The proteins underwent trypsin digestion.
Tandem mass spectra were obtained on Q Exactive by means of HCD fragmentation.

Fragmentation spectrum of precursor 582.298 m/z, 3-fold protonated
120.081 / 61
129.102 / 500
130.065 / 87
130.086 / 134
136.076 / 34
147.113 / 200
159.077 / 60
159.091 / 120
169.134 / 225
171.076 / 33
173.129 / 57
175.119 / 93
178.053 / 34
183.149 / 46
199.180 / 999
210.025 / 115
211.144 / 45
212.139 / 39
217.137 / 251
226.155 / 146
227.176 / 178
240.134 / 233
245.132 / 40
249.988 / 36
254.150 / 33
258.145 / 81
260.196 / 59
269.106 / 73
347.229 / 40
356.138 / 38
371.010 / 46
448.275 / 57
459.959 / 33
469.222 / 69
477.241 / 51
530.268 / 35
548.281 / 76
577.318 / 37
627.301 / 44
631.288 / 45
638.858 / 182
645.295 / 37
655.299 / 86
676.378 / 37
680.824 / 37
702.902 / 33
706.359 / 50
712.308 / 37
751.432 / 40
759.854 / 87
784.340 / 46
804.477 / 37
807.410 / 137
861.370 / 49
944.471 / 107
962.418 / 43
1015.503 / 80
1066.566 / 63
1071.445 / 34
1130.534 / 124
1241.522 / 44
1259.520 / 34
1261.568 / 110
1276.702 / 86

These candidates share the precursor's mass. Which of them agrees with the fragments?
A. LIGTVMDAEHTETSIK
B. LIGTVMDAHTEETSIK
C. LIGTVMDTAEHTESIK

The peptide is LIGTVMDAHTEETSIK (B).

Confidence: 99%
Assigned peaks:
129.102,y1-H2O+
130.086,y1-NH3+
147.113,y1+
159.077,GT internal
199.180,a2+
227.176,b2+
240.134,GTV-H2O internal
258.145,GTV internal
260.196,y2+
347.229,y3+
448.275,y4+
577.318,y5+
631.288,y11++
680.824,y12++
706.359,y6+
759.854,y14++
807.410,y7+
944.471,y8+
1015.503,y9+
1130.534,y10+
1261.568,y11+
Likely co-fragmented peptide: IMPKPIFDKEKLMR [z=3] - y1+ 175.119, b2+ 245.132, y5+ 676.378, y6+ 804.477, y8+ 1066.566, y10+ 1276.702